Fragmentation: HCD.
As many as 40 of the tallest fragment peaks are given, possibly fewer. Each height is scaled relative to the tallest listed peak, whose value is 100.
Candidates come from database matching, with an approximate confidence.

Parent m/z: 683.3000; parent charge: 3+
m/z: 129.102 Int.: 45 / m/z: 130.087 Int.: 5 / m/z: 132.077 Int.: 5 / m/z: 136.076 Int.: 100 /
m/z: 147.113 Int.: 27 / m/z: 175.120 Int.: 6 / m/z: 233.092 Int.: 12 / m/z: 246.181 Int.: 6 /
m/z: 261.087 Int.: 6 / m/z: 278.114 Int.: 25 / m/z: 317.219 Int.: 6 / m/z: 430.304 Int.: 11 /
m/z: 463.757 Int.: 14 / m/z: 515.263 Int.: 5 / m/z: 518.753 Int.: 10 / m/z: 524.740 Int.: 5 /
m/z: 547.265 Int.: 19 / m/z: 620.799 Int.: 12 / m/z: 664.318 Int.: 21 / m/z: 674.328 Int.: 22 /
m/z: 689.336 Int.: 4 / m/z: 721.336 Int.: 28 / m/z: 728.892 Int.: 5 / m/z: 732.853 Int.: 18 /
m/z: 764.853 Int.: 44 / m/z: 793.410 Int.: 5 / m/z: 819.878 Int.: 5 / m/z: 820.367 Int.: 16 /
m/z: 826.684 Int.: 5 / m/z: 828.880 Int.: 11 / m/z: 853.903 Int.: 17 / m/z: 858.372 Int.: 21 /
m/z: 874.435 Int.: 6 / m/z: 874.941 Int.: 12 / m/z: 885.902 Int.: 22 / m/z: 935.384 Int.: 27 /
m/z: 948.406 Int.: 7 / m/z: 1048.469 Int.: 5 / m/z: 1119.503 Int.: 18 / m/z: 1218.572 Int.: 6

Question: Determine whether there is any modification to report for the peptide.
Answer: Yes, the following: oxidation on M11.

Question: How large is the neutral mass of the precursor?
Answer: The neutral mass is 2046.878 Da, from (m/z − 1.00728) × 3.

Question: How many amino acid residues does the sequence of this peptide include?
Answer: The peptide is 19 residues long.

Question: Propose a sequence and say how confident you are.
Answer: YNNQSSNFGPM(ox)KGGNFGGR, 0.90

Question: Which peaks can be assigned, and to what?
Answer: immonium Y = 136.08, y1 = 175.12, b2-17 = 261.09, b2 = 278.11, y11-64(2+) = 515.26, y10(2+) = 518.75, y11(2+) = 547.27, y12(2+) = 620.80, y7 = 664.32, y14-64(2+) = 689.34, y14(2+) = 721.34, y15-64(2+) = 732.85, y15(2+) = 764.85, y16-18(2+) = 819.88, y16-17(2+) = 820.37, y16(2+) = 828.88, y17-64(2+) = 853.90, y17(2+) = 885.90